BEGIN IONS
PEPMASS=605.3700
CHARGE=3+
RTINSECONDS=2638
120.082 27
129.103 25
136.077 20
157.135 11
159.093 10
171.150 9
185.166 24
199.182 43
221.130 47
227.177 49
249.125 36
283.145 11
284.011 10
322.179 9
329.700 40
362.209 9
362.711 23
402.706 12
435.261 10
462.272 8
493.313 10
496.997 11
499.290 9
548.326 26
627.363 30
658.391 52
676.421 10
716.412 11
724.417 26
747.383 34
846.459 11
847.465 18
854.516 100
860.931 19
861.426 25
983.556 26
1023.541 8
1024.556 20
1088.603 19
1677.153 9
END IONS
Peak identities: y5 at 676.421 | y9 at 1088.603 | b2^2+ at 129.103 | Imm-F at 120.082
Proposed sequence: KKLLN[Deamidated]KQNVAQLLFR 0.35; alternatively KKLLNKQN[Deamidated]VAQLLFR 0.10; alternatively KKLLNKQ[Deamidated]NVAQLLFR 0.05; alternatively KKLLNKQNVAQLLFR at M+1 0.05

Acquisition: The sample was obtained from Homo sapiens. Which fragmentation method? HCD.